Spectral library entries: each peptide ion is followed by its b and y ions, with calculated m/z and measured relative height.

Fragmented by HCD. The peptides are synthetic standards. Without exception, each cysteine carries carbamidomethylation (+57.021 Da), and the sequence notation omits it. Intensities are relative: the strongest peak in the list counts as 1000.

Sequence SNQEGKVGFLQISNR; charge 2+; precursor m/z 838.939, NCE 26
175.119(60) y1;
202.082(50) b2;
289.162(40) y2;
330.141(100) b3;
376.194(230) y3;
459.183(190) b4;
489.278(130) y4;
516.205(70) b5;
581.341(40) y10(2+);
609.851(150) y11(2+);
617.337(160) y5;
644.300(140) b6;
674.373(70) y12(2+);
730.421(200) y6;
738.402(180) y13(2+);
743.368(510) b7;
795.423(60) y14(2+);
800.390(70) b8;
877.489(110) y7;
934.510(1000) y8;
947.458(70) b9;
1033.579(580) y9;
1060.542(70) b10;
1161.674(60) y10;
1188.601(50) b11;
1218.695(270) y11;
1301.685(90) b12;
1347.738(110) y12;
1502.760(20) b14

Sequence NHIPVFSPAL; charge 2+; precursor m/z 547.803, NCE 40
132.102(90) y1;
203.139(70) y2;
252.109(950) b2;
300.192(320) y3;
365.193(1000) b3;
387.224(40) y4;
398.211(10) b7(2+);
462.246(50) b4;
561.314(160) b5;
708.383(50) b6;
795.415(50) b7

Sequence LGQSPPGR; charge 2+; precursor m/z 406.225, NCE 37
171.113(150) b2;
175.119(180) y1;
213.627(210) y4(2+);
232.140(90) y2;
299.171(70) b3;
329.193(460) y3;
386.203(10) b4;
426.246(1000) y4;
513.278(790) y5;
641.337(90) y6;
698.358(580) y7